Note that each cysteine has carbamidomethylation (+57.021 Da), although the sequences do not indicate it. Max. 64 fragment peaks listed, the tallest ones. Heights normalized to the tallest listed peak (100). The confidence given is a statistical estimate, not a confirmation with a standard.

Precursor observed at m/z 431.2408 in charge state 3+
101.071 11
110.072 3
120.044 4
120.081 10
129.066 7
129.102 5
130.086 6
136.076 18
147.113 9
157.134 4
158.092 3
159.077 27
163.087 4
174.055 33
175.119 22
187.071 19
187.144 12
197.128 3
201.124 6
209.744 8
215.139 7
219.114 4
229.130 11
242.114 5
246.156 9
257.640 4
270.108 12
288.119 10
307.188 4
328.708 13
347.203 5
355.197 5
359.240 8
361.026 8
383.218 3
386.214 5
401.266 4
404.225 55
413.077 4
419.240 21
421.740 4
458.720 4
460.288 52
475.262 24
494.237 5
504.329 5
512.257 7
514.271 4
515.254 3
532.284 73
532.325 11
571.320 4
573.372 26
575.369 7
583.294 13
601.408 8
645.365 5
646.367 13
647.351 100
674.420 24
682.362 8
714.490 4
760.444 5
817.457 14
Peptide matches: {"RVYIN[Deamidated]IGAGTAR": "very strong, 99%"}
Mods: deamidation on N5; Chemical formula: C56H94N18O17; Monoisotopic mass: 1290.7044 Da; Share of listed intensity explained: 54%; Species: Cupriavidus necator
Ions assigned: {"int. GA-CO": 101.071, "b2-NH3^2+": 120.081, "int. GA": 129.066, "immonium Y": 136.076, "y1-NH3": 158.092, "int. GT": 159.077, "y1": 175.119, "y2-NH3": 229.130, "y2": 246.156, "y6-H2O^2+": 257.640, "y3": 347.203, "y4-H2O": 386.214, "y4": 404.225, "b3": 419.240, "y5": 475.262, "a4": 504.329, "y6-H2O": 514.271, "y6-NH3": 515.254, "y6": 532.284, "b4": 532.325, "y7": 645.365, "b5": 647.351, "b7": 817.457}

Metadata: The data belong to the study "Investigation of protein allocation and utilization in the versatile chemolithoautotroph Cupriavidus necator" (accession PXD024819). organism=Cupriavidus necator H16. Sample conditions: strain: H16 (DSM 428); genome: GCA_000009285.2; material: whole cells; setting: chemostat steady state; medium: minimal medium, ammonium limitation (fructose carbon source); dilution rate: 0.25 per hour. The enzyme used for digestion was trypsin. MS instrument: Q Exactive HF | fragmentation: HCD.